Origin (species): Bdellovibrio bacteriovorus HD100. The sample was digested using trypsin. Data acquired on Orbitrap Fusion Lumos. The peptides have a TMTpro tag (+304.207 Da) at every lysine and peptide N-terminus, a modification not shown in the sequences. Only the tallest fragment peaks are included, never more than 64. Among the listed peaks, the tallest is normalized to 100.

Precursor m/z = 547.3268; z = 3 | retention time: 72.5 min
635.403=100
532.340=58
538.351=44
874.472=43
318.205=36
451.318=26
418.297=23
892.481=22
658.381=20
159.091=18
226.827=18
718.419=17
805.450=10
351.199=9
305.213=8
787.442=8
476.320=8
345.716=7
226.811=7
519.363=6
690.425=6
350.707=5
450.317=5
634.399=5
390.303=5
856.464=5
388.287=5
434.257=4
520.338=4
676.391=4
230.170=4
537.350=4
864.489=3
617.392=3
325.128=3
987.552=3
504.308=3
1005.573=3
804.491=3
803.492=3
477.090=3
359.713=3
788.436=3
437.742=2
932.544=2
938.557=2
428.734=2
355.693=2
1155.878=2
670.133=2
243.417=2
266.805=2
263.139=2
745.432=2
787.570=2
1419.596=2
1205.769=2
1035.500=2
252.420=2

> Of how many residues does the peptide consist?
Residue count: 9.

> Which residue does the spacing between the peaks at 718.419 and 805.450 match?
Spacing 87.031 -> serine (S), residue mass 87.032.

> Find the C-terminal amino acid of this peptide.
K (lysine).

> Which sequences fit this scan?
INWSSIPSK 99%

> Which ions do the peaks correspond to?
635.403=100 y3
532.340=58 b2
538.351=44 y2
874.472=43 b5-H2O
318.205=36 y3 2+
451.318=26 y1
418.297=23 b1
892.481=22 b5
658.381=20 unknown
159.091=18 imm W
226.827=18 unknown
718.419=17 b3
805.450=10 b4
351.199=9 unknown
305.213=8 whole tag
787.442=8 b4-H2O
476.320=8 unknown
345.716=7 unknown
226.811=7 unknown
519.363=6 unknown
690.425=6 a3
350.707=5 unknown
450.317=5 unknown
634.399=5 unknown
390.303=5 a1
856.464=5 unknown
388.287=5 unknown
434.257=4 unknown
520.338=4 y2-H2O
676.391=4 unknown
230.170=4 unknown
537.350=4 unknown
864.489=3 a5
617.392=3 y3-H2O
325.128=3 unknown
987.552=3 b6-H2O
504.308=3 unknown
1005.573=3 b6
804.491=3 unknown
803.492=3 unknown
477.090=3 unknown
359.713=3 unknown
788.436=3 unknown
437.742=2 unknown
932.544=2 unknown
938.557=2 unknown
428.734=2 unknown
355.693=2 unknown
1155.878=2 unknown
670.133=2 unknown
243.417=2 unknown
266.805=2 unknown
263.139=2 unknown
745.432=2 unknown
787.570=2 unknown
1419.596=2 unknown
1205.769=2 unknown
1035.500=2 unknown
252.420=2 unknown

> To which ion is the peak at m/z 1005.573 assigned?
m/z 1005.573: b6, the first 6 residues (INWSSI), charge 1+.

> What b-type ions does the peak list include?
b1, b2, b3, b4, b5 and b6.

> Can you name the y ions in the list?
y1, y2 and y3.